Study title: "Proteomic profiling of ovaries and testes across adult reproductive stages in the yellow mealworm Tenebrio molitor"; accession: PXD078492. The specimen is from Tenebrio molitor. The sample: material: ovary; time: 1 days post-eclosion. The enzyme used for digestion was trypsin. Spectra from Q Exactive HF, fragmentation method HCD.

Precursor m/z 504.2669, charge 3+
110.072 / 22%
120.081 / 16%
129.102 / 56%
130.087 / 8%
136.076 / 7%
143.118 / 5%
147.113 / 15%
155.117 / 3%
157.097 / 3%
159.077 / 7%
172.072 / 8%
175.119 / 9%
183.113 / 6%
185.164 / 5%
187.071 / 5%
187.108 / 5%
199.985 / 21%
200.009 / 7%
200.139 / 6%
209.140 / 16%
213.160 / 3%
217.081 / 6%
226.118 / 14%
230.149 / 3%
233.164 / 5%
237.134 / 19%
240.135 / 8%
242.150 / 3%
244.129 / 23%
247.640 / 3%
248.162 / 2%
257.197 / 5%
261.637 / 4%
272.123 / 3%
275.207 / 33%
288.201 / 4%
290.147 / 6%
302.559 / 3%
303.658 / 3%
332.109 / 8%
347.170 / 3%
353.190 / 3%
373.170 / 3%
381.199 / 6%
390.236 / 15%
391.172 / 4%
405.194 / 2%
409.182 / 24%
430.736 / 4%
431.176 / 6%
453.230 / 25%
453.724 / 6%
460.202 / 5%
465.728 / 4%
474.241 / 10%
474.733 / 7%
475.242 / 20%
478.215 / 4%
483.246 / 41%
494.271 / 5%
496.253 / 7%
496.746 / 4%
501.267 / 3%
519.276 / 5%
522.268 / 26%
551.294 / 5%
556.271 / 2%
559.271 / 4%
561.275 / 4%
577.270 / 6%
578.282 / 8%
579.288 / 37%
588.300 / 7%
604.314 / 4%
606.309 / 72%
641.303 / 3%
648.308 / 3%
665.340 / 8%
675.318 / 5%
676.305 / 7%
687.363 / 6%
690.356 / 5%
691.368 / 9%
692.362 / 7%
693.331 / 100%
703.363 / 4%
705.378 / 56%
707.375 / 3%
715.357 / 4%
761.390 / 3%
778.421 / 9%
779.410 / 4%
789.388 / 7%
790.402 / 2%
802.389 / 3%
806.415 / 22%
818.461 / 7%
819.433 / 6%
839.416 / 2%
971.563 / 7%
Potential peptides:
#1 HVGDLGNIVSEDKK (confident)
Modified residues: none
Formula: C64H107N19O23
Monoisotopic mass: 1509.7787 Da
Share of listed intensity explained: 65%
Bonds covered: 12 of 13
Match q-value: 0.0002
Protein match: superoxide dismutase (GEV33_011676, A0A8J6L7V8)
Residues: 94-107
Residues the ladder does not order: G3-D4
Ion assignments: 110.072 imm(H); 129.102 y1-H2O; 130.087 y1-NH3; 147.113 y1; 157.097 int VG; 172.072 int GN; 185.164 int IV-CO; 187.108 y3-NH3(2+); 209.140 a2; 213.160 int IV; 217.081 int SE; 237.134 b2; 244.129 int DK; 257.197 y2-H2O; 261.637 b5(2+); 272.123 int VGD; 275.207 y2; 290.147 b6(2+); 303.658 y5(2+); 332.109 int SED; 347.170 b7(2+); 353.190 y6(2+); 373.170 int EDK; 390.236 y3; 391.172 b4-H2O; 409.182 b4; 431.176 int VSED; 460.202 int SEDK; 494.271 a5; 501.267 y4-H2O; 519.276 y4; 522.268 b5; 551.294 a6; 579.288 b6; 588.300 y5-H2O; 606.309 y5; 665.340 a7; 675.318 b7-H2O; 676.305 b7-NH3; 687.363 y13(2+); 693.331 b7; 705.378 y6; 778.421 a8; 789.388 b8-NH3; 806.415 b8; 818.461 y7